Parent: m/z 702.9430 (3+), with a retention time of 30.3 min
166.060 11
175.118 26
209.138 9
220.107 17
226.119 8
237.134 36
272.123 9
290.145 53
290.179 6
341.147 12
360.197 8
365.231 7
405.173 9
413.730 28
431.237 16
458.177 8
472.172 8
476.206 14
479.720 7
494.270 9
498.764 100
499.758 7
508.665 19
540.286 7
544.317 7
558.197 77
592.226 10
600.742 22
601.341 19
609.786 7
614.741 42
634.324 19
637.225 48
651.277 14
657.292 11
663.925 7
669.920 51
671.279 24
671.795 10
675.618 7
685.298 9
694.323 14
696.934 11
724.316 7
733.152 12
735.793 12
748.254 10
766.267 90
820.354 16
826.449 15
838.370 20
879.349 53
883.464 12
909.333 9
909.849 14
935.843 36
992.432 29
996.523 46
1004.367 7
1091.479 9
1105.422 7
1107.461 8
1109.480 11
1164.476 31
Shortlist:
1. VHKEC(triox)C(cm)HGDLLEC(cm)ADDR - 90%
Formula: C81H127N25O35S3
Calculated monoisotopic mass: 2105.8089 Da
Precursor error: -0.8 ppm
Backbone bonds with an ion: 15 of 16
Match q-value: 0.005
Protein match: Albumin (ALB, P02769)
Organism: Bos taurus
Neutral mass: 2105.807 Da
Order not fixed by the main ion series: C5-C6
Peak assignments: y1 +R = 175.12, y2 +D = 290.15, y3 +D = 405.17, y4 +A = 476.21, y5 +C(cm) = 637.23, y6 +E = 766.27, y7 +L = 879.35, y8 +L = 992.43, y9 +D = 1107.46, y10 +G = 1164.48, y11 2+ +H = 651.28, y15 2+ = 935.84, y16 2+ +H = 1004.37, y16 3+ = 669.92, b2 +VH = 237.13, b3 +K = 365.23, b4 +E = 494.27, b7 2+ +C(triox)C(cm)H = 472.17, b9 2+ +GD = 558.20, b10 2+ +L = 614.74, b11 2+ +L = 671.28, b12 2+ +E = 735.79, b15 2+ +C(cm)AD = 909.33, y6-H2O = 748.25, a2 = 209.14, prec-H2O 3+ = 696.93

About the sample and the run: The biological material was derived from Homo sapiens. Conditions of this sample: strain: adipose-derived mesenchymal stromal cells; material: conditioned medium; treatment: none (resting); extract: proteins retained on 3 kDa filter. Peptides were produced with trypsin as the protease. Data were collected on Orbitrap Fusion.